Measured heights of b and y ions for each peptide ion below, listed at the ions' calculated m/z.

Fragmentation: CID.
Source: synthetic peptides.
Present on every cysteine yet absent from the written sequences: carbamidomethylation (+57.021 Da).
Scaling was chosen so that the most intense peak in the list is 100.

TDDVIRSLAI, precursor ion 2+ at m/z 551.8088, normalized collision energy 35
```text
203.139,26 "y2+"
217.082,9 "b2+"
316.223,2 "y3+"
332.109,17 "b3+"
386.258,2 "y7++"
403.255,20 "y4+"
431.177,23 "b4+"
450.743,14 "b8++"
486.261,83 "b9++"
544.261,4 "b5+"
559.356,39 "y5+"
672.440,55 "y6+"
700.362,23 "b6+"
771.509,17 "y7+"
787.394,7 "b7+"
886.536,30 "y8+"
900.479,100 "b8+"
971.516,64 "b9+"
```

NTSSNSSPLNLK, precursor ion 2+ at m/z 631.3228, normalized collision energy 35
```text
216.098,37 "b2+"
260.197,14 "y2+"
303.130,6 "b3+"
374.240,17 "y3+"
390.162,3 "b4+"
487.324,6 "y4+"
504.205,9 "b5+"
523.777,11 "y10++"
574.301,34 "y11++"
584.377,89 "y5+"
591.237,20 "b6+"
671.409,54 "y6+"
678.269,11 "b7+"
758.441,46 "y7+"
872.484,46 "y8+"
888.406,6 "b9+"
959.516,57 "y9+"
1002.449,11 "b10+"
1046.548,100 "y10+"
1115.533,9 "b11+"
```

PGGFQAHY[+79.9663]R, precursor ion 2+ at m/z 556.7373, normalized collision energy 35
```text
175.119,4 "y1+"
212.103,5 "b3+"
359.171,6 "b4+"
377.655,1 "y5++"
418.149,22 "y2+"
451.189,4 "y6++"
469.681,4 "b8++"
479.700,24 "y7++"
487.230,9 "b5+"
508.211,100 "y8++"
626.245,32 "y4+"
695.326,22 "b7+"
754.303,2 "y5+"
901.372,4 "y6+"
938.356,5 "b8+"
958.393,4 "y7+"
1015.415,5 "y8+"
```

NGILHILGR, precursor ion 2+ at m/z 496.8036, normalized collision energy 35
```text
172.072,8 "b2+"
175.119,2 "y1+"
232.140,8 "y2+"
268.153,7 "b5++"
285.156,48 "b3+"
298.187,10 "y5++"
345.224,18 "y3+"
354.729,18 "y6++"
381.237,2 "b7++"
398.240,6 "b4+"
411.271,13 "y7++"
439.782,18 "y8++"
458.309,29 "y4+"
535.299,13 "b5+"
595.367,66 "y5+"
648.383,12 "b6+"
708.452,100 "y6+"
761.467,9 "b7+"
818.488,2 "b8+"
821.536,3 "y7+"
```

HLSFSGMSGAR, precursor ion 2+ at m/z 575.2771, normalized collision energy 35
```text
175.119,1 "y1+"
251.150,45 "b2+"
338.182,4 "b3+"
390.210,3 "y4+"
406.690,1 "y8++"
450.206,2 "y9++"
485.251,2 "b4+"
506.748,2 "y10++"
521.250,2 "y5+"
665.304,7 "y7+"
760.345,2 "b7+"
812.372,17 "y8+"
847.377,1 "b8+"
899.404,100 "y9+"
904.398,3 "b9+"
975.435,2 "b10+"
1012.488,14 "y10+"
```

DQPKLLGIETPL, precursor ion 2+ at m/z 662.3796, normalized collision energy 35
```text
229.155,45 "y2+"
244.093,6 "b2+"
330.202,11 "y3+"
459.245,13 "y4+"
469.241,2 "b4+"
492.310,2 "y9++"
497.782,5 "b9++"
540.837,45 "y10++"
548.306,10 "b10++"
572.329,8 "y5+"
582.325,7 "b5+"
596.832,19 "b11++"
629.350,20 "y6+"
695.409,23 "b6+"
742.435,5 "y7+"
752.430,7 "b7+"
855.519,3 "y8+"
865.514,35 "b8+"
983.614,2 "y9+"
994.557,20 "b9+"
1080.666,31 "y10+"
1095.604,100 "b10+"
1192.657,1 "b11+"
```

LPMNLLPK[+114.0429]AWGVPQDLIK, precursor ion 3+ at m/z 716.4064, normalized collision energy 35
```text
211.144,2 "b2+"
244.658,4 "y4++"
260.197,7 "y2+"
308.687,1 "y5++"
342.185,10 "b3+"
357.213,7 "y6++"
373.281,14 "y3+"
406.747,2 "y7++"
435.258,2 "y8++"
456.228,11 "b4+"
488.308,15 "y4+"
511.297,3 "b8++"
528.298,12 "y9++"
546.815,4 "b9++"
563.816,4 "y10++"
569.312,31 "b5+"
616.366,44 "y5+"
639.855,18 "b10++"
668.366,6 "b11++"
682.396,61 "b6+"
684.885,18 "y11++"
733.412,33 "y12++"
766.426,10 "b13++"
779.448,7 "b7+"
789.954,19 "y13++"
812.488,22 "y7+"
830.456,3 "b14++"
846.496,7 "y14++"
869.509,62 "y8+"
887.969,13 "b15++"
903.517,10 "y15++"
944.511,27 "b16++"
969.037,100 "y16++"
1001.053,9 "b17++"
1017.564,7 "y17++"
1021.586,7 "b8+"
1055.588,24 "y9+"
1092.623,12 "b9+"
1126.625,9 "y10+"
1434.793,2 "b12+"
```

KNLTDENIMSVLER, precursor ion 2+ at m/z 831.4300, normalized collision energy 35
```text
243.145,2 "b2+"
304.162,7 "y2+"
356.229,6 "b3+"
408.198,1 "b7++"
417.246,25 "y3+"
424.239,2 "y7++"
457.277,5 "b4+"
481.260,1 "y8++"
516.314,16 "y4+"
530.261,1 "b9++"
545.782,2 "y9++"
572.304,44 "b5+"
573.777,6 "b10++"
603.346,53 "y5+"
623.311,4 "b11++"
653.819,3 "y11++"
679.853,2 "b12++"
701.346,22 "b6+"
710.361,3 "y12++"
734.387,100 "y6+"
744.374,6 "b13++"
767.383,18 "y13++"
815.389,15 "b7+"
847.471,25 "y7+"
928.473,27 "b8+"
961.514,59 "y8+"
1059.514,16 "b9+"
1090.556,92 "y9+"
1146.546,7 "b10+"
1205.583,54 "y10+"
1245.614,15 "b11+"
1306.631,71 "y11+"
1358.698,5 "b12+"
1419.715,41 "y12+"
1487.741,11 "b13+"
1533.758,44 "y13+"
```

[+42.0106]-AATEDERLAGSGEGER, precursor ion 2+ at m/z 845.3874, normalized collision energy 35
```text
286.140,1 "b3+"
361.183,13 "y3+"
516.265,24 "y10++"
530.209,2 "b5+"
547.247,4 "y5+"
572.267,15 "b11++"
580.786,100 "y11++"
634.279,4 "y6+"
638.300,10 "y12++"
691.301,16 "y7+"
753.345,2 "y14++"
762.338,18 "y8+"
788.864,4 "y15++"
815.353,9 "b7+"
875.422,15 "y9+"
928.437,4 "b8+"
999.474,8 "b9+"
1056.496,5 "b10+"
1143.528,4 "b11+"
1200.549,2 "b12+"
1329.592,13 "b13+"
1386.613,1 "b14+"
1515.656,8 "b15+"
```

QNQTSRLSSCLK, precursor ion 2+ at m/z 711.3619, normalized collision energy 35
```text
260.197,11 "y2+"
354.191,11 "y6++"
420.228,11 "y3+"
507.260,33 "y4+"
526.282,11 "y9++"
559.247,22 "b5+"
581.767,22 "b10++"
590.311,44 "y10++"
594.292,44 "y5+"
638.309,67 "b11++"
647.333,100 "y11++"
828.432,33 "b7+"
863.477,89 "y7+"
915.464,22 "b8+"
950.509,22 "y8+"
1002.496,22 "b9+"
1051.556,22 "y9+"
1162.527,33 "b10+"
1179.615,22 "y10+"
1275.611,33 "b11+"
```

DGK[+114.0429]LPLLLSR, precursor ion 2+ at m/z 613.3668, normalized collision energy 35
```text
262.151,10 "y2+"
375.235,12 "y3+"
415.194,33 "b3+"
482.795,3 "b8++"
488.319,7 "y4+"
527.343,9 "y8++"
528.278,65 "b4+"
555.853,15 "y9++"
601.403,3 "y5+"
698.456,100 "y6+"
738.414,4 "b6+"
811.540,50 "y7+"
851.499,8 "b7+"
964.583,10 "b8+"
1051.615,2 "b9+"
```

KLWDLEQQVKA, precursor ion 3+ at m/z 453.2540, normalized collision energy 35
```text
214.636,3 "b3++"
218.150,27 "y2+"
223.142,3 "y4++"
242.186,5 "b2+"
272.150,4 "b4++"
287.171,14 "y5++"
317.218,13 "y3+"
328.692,9 "b5++"
351.693,9 "y6++"
393.213,47 "b6++"
408.235,13 "y7++"
428.266,20 "b3+"
445.277,48 "y4+"
457.243,2 "b7++"
465.748,6 "y8++"
521.272,19 "b8++"
543.293,18 "b4+"
558.788,7 "y9++"
570.806,50 "b9++"
573.336,34 "y5+"
615.330,2 "y10++"
634.854,100 "b10++"
656.377,20 "b5+"
702.378,4 "y6+"
785.419,6 "b6+"
1140.605,2 "b9+"
```

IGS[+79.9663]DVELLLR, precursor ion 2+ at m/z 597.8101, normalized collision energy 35
```text
175.119,8 "y1+"
288.203,48 "y2+"
322.211,3 "y5++"
338.111,7 "b3+"
371.745,3 "y6++"
401.287,68 "y3+"
429.258,1 "y7++"
453.138,50 "b4+"
512.757,9 "y8++"
514.371,52 "y4+"
541.268,6 "y9++"
552.207,11 "b5+"
643.414,100 "y5+"
681.249,7 "b6+"
742.482,26 "y6+"
794.333,8 "b7+"
857.509,15 "y7+"
907.417,8 "b8+"
1020.501,7 "b9+"
1024.507,13 "y8+"
1081.529,19 "y9+"
```